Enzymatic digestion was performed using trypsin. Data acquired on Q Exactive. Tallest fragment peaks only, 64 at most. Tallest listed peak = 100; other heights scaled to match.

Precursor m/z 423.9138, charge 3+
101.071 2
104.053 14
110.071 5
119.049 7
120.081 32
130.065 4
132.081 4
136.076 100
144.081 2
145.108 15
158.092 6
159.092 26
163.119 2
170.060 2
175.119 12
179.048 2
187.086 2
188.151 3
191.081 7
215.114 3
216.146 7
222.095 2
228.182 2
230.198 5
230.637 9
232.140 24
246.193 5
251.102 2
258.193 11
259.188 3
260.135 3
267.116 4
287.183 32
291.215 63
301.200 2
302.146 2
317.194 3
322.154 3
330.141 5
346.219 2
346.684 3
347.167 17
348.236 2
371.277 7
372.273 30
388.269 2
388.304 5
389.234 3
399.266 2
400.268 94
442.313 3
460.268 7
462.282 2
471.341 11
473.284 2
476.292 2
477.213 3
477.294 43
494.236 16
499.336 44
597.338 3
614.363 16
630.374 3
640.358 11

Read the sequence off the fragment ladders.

At charge 3+, a precursor m/z of 423.9138 gives a neutral mass of 1268.720 Da.

y series from the C-terminal end, starting value H2O + H+ (19.018):
y1 291.215: +272.197 = K(+144.10)
y2 477.294: +186.079 = W
y3 640.358: +163.064 = Y
MH+ - last y ion: 629.37 = an unread stretch

The b ladder begins at 1.007 (a proton) and is read from the N-terminus:
b1 216.146: +215.139 = A with the terminal +144.10
b2 287.183: +71.037 = A
b3 400.268: +113.085 = L/I
b4 499.336: +99.068 = V
b5 630.374: +131.038 = M
Interval from the last b ion to the full peptide (MH+ less H2O): 621.34 = an unread stretch

The matched peptide reads (+144.10)-AALVMYWK(+144.10) and has a calculated mass of 1268.719 Da. The masses do not tell L from I, so that choice is not read from the ladders.

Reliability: 0.99
Peak assignments: 136.08 is Imm-Y, 400.27 is b3, 291.22 is y1, 499.34 is b4, 477.29 is y2, 287.18 is b2, 372.27 is a3, 159.09 is Imm-W, 145.11 is tag ion, 104.05 is Imm-M, 640.36 is y3, 471.34 is a4, 230.64 is y2-NH3++, 460.27 is y2-NH3, 216.15 is b1, 259.19 is a2, 630.37 is b5, 188.15 is a1